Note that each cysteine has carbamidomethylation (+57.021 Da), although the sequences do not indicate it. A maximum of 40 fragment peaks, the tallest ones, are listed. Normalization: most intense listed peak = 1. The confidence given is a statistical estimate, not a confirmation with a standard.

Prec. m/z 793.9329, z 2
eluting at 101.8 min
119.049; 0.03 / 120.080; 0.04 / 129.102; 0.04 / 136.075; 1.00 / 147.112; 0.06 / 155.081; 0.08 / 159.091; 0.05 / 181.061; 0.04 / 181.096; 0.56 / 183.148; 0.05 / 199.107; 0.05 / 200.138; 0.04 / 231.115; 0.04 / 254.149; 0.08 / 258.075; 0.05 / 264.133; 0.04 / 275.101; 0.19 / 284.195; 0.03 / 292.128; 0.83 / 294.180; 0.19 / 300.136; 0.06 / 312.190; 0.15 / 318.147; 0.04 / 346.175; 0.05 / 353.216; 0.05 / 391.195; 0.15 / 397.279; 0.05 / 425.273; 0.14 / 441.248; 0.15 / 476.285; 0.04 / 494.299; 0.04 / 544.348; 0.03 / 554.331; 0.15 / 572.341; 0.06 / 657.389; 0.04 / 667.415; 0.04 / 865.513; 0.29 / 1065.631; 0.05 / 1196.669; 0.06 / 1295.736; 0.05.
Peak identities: immonium F (120.08), y1-H2O (129.10), immonium Y (136.08), y1 (147.11), internal-PT-H2O (181.10), internal-PT (199.11), internal-VM (231.12), a2 (264.13), b2-NH3 (275.10), b2 (292.13), y2 (294.18), internal-VMS-H2O (300.14), internal-IPT (312.19), internal-VMS (318.15), b3 (391.20), internal-IPTI (425.27), y3 (441.25), y4 (554.33), internal-PTILF (572.34), y5 (667.42), y7 (865.51), y9 (1065.63), y10 (1196.67), y11 (1295.74)
Hits:
1. YQVMSIPTILFFK 0.99
Chemical formula: C78H119N15O18S; Mass error: -4.1 ppm; Cleavages seen: 9 of 12; Species: Nitrospira moscoviensis; Order not fixed by the main ion series: Y1-Q2, S5-I6, P7-T8

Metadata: Sample: Nitrospira moscoviensis. Sample conditions: run type: fraction series; strain: M-1; genome: NZ_CP011801.1; material: cells; medium: NOB mineral salts medium with nitrite; setting: membrane bioreactor, steady state; extract: soluble protein fraction, high pH reversed-phase fractionated; fraction: high pH fraction 8. Cleavage enzyme: trypsin. What were the spectra measured on? Q Exactive.